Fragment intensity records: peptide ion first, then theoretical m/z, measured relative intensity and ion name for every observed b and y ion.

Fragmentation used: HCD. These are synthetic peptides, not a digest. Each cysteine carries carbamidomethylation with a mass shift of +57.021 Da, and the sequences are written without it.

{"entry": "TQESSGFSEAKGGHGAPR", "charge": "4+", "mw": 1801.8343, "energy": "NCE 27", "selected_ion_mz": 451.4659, "mz": [175.12, 230.11, 269.15, 272.17, 284.16, 326.17, 327.17, 356.18, 359.16, 390.22, 400.23, 405.21, 424.21, 425.74, 453.23, 482.24, 490.26, 525.25, 533.77, 537.29, 607.31, 635.82, 651.33, 679.33, 722.85, 779.43, 787.37], "intensity": [6, 39, 6, 7, 4, 11, 3, 14, 6, 12, 15, 11, 18, 30, 28, 31, 18, 23, 100, 7, 16, 36, 14, 30, 14, 4, 4], "ann": ["y(1)", "b(2)", "y(5) 2+", "y(2)", "y(9) 3+", "y(7) 2+", "y(10) 3+", "y(11) 3+", "b(3)", "y(8) 2+", "y(4)", "y(12) 3+", "y(13) 3+", "y(9) 2+", "y(14) 3+", "y(15) 3+", "y(10) 2+", "y(16) 3+", "y(11) 2+", "y(5)", "y(12) 2+", "y(13) 2+", "y(7)", "y(14) 2+", "y(15) 2+", "y(8)", "y(16) 2+"]}

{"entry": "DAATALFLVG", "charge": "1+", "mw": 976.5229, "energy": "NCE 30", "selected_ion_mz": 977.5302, "mz": [258.11, 359.16, 430.19, 543.28, 690.35, 803.43], "intensity": [20, 60, 77, 100, 95, 35], "ann": ["b(3)", "b(4)", "b(5)", "b(6)", "b(7)", "b(8)"]}

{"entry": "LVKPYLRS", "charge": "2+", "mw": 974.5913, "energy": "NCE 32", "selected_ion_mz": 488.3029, "mz": [213.16, 318.18, 375.24, 382.23, 431.76, 538.30, 635.35, 763.45, 862.51], "intensity": [5, 5, 1, 28, 2, 4, 100, 23, 3], "ann": ["b(2)", "y(5) 2+", "y(3)", "y(6) 2+", "y(7) 2+", "y(4)", "y(5)", "y(6)", "y(7)"]}

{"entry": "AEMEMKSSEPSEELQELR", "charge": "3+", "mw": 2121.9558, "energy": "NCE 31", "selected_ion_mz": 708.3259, "mz": [175.12, 201.09, 288.20, 329.70, 332.13, 417.25, 461.17, 545.30, 550.78, 592.21, 658.39, 720.31, 766.38, 787.43, 807.34, 831.90, 894.37, 896.43, 916.47, 961.95, 1003.51, 1023.41, 1100.56, 1207.50, 1229.60, 1316.63, 1403.66], "intensity": [24, 100, 50, 8, 14, 39, 19, 85, 75, 11, 88, 8, 16, 79, 10, 15, 8, 17, 63, 30, 57, 49, 88, 3, 8, 9, 14], "ann": ["y(1)", "b(2)", "y(2)", "y(5) 2+", "b(3)", "y(3)", "b(4)", "y(4)", "y(9) 2+", "b(5)", "y(5)", "b(6)", "y(13) 2+", "y(6)", "b(7)", "y(14) 2+", "b(8)", "y(15) 2+", "y(7)", "y(16) 2+", "y(8)", "b(9)", "y(9)", "b(11)", "y(10)", "y(11)", "y(12)"]}

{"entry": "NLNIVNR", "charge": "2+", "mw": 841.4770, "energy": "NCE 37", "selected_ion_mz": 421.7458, "mz": [175.12, 228.13, 289.16, 342.18, 388.23, 501.31, 615.36], "intensity": [50, 49, 25, 4, 43, 38, 100], "ann": ["y(1)", "b(2)", "y(2)", "b(3)", "y(3)", "y(4)", "y(5)"]}

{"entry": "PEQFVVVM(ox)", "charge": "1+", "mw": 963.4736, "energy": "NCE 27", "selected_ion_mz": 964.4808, "mz": [166.05, 227.10, 265.12, 355.16, 364.19, 463.26, 502.23, 601.30, 610.33, 700.37, 738.39, 799.43], "intensity": [6, 13, 9, 64, 6, 6, 67, 100, 4, 82, 3, 28], "ann": ["y(1)", "b(2)", "y(2)", "b(3)", "y(3)", "y(4)", "b(4)", "b(5)", "y(5)", "b(6)", "y(6)", "b(7)"]}

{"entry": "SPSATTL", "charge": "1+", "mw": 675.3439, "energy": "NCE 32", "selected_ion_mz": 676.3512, "mz": [185.09, 233.15, 272.12, 334.20, 343.16, 444.21, 545.26, 589.32], "intensity": [96, 37, 58, 9, 100, 63, 22, 15], "ann": ["b(2)", "y(2)", "b(3)", "y(3)", "b(4)", "b(5)", "b(6)", "y(6)"]}

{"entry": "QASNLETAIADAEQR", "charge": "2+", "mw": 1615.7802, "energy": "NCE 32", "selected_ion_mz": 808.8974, "mz": [175.12, 200.10, 287.14, 303.18, 401.18, 432.22, 503.26, 514.26, 618.28, 643.30, 689.32, 744.35, 802.41, 815.39, 873.44, 928.47, 974.49, 1103.53, 1114.54, 1216.62, 1330.66, 1417.69, 1488.73], "intensity": [14, 32, 10, 38, 10, 9, 74, 8, 30, 5, 89, 2, 65, 3, 59, 1, 100, 90, 2, 23, 16, 31, 4], "ann": ["y(1)", "b(2)", "b(3)", "y(2)", "b(4)", "y(3)", "y(4)", "b(5)", "y(5)", "b(6)", "y(6)", "b(7)", "y(7)", "b(8)", "y(8)", "b(9)", "y(9)", "y(10)", "b(11)", "y(11)", "y(12)", "y(13)", "y(14)"]}

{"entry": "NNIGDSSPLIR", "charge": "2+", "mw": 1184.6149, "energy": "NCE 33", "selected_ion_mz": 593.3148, "mz": [175.12, 229.09, 288.20, 342.18, 498.34, 585.37, 672.40, 787.43, 844.45, 957.54], "intensity": [13, 100, 2, 19, 15, 9, 31, 12, 78, 19], "ann": ["y(1)", "b(2)", "y(2)", "b(3)", "y(4)", "y(5)", "y(6)", "y(7)", "y(8)", "y(9)"]}

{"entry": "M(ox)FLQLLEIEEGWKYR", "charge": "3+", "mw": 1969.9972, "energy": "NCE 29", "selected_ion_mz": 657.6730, "mz": [175.12, 295.11, 326.68, 338.18, 355.19, 408.20, 419.71, 466.28, 536.25, 540.78, 605.30, 649.34, 661.84, 709.38, 718.38, 762.42, 782.41, 838.42, 838.95, 891.46, 912.49, 967.46, 1080.55, 1209.59, 1322.67, 1435.76], "intensity": [14, 69, 2, 14, 10, 77, 14, 20, 13, 26, 32, 20, 83, 51, 86, 5, 94, 41, 100, 9, 23, 63, 35, 37, 21, 9], "ann": ["y(1)", "b(2)", "y(4) 2+", "y(2)", "y(5) 2+", "b(3)", "y(6) 2+", "y(3)", "b(4)", "y(8) 2+", "y(9) 2+", "b(5)", "y(10) 2+", "y(5)", "y(11) 2+", "b(6)", "y(12) 2+", "y(6)", "y(13) 2+", "b(7)", "y(14) 2+", "y(7)", "y(8)", "y(9)", "y(10)", "y(11)"]}

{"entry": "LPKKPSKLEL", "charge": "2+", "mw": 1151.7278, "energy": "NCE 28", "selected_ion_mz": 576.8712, "mz": [132.10, 211.14, 261.14, 339.24, 374.23, 390.26, 446.80, 467.33, 471.80, 502.32, 511.32, 520.33, 686.41, 779.51, 814.50, 892.60, 942.60, 1021.64, 1039.65], "intensity": [3, 10, 5, 10, 2, 6, 7, 10, 15, 7, 44, 100, 44, 9, 23, 10, 19, 1, 9], "ann": ["y(1)", "b(2)", "y(2)", "b(3)", "y(3)", "b(7) 2+", "b(8) 2+", "b(4)", "y(8) 2+", "y(4)", "b(9) 2+", "y(9) 2+", "y(6)", "b(7)", "y(7)", "b(8)", "y(8)", "b(9)", "y(9)"]}

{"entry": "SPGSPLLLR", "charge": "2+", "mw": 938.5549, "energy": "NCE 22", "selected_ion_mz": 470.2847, "mz": [175.12, 185.09, 242.11, 288.20, 306.22, 329.15, 349.73, 378.24, 401.29, 426.77, 514.37, 539.28, 611.42, 652.37, 698.46, 755.48, 765.45], "intensity": [5, 27, 12, 4, 17, 52, 2, 2, 3, 93, 3, 1, 100, 2, 15, 63, 2], "ann": ["y(1)", "b(2)", "b(3)", "y(2)", "y(5) 2+", "b(4)", "y(6) 2+", "y(7) 2+", "y(3)", "y(8) 2+", "y(4)", "b(6)", "y(5)", "b(7)", "y(6)", "y(7)", "b(8)"]}

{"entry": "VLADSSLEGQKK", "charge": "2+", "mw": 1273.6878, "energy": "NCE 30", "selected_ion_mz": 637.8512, "mz": [147.11, 213.16, 275.21, 284.20, 399.22, 438.74, 460.29, 486.26, 496.26, 531.77, 588.32, 589.33, 702.41, 789.45, 876.48, 991.51, 1062.54, 1175.63], "intensity": [9, 54, 6, 7, 6, 8, 13, 2, 9, 48, 39, 11, 6, 16, 30, 36, 100, 7], "ann": ["y(1)", "b(2)", "y(2)", "b(3)", "b(4)", "y(8) 2+", "y(4)", "b(5)", "y(9) 2+", "y(10) 2+", "y(11) 2+", "y(5)", "y(6)", "y(7)", "y(8)", "y(9)", "y(10)", "y(11)"]}